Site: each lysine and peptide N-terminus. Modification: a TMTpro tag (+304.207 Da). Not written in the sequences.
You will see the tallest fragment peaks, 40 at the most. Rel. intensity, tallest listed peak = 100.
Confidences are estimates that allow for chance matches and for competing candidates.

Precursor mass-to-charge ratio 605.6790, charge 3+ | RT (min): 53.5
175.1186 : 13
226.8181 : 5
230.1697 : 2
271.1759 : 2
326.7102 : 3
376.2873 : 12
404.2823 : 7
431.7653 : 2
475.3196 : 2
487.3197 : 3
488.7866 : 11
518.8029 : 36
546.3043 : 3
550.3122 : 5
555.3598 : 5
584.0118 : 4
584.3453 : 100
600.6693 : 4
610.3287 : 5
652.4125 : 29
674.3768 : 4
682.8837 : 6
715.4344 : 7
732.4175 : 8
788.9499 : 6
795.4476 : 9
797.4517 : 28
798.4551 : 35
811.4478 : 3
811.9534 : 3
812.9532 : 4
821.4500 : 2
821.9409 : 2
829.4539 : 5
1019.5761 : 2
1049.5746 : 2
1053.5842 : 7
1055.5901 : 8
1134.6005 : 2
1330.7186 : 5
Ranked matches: {"VM(ox)IDNNRPPAVLR": "90%"}
Formula: C72[13C]7H136N22[15N]2O22S | Theoretical neutral mass: 1814.0157 Da | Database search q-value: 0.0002 | Residues the ladder does not order: M2-D4, N5-R7, P9-L12
Explained peaks:
- y1, 175.1186
- y5, 555.3598
- y6, 652.4125
- y6++, 326.7102
- y9++, 518.8029
- b1, 404.2823
- y2-NH3, 271.1759
- y9-NH3, 1019.5761
- y10-NH3, 1134.6005
- b2-CH4SO, 487.3197
- b4-CH4SO, 715.4344
- b12-H2O++, 811.9534
- a1, 376.2873
- precursor-CH4SO+++, 584.3453

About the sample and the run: Protease used: trypsin. MS instrument: Orbitrap Fusion Lumos.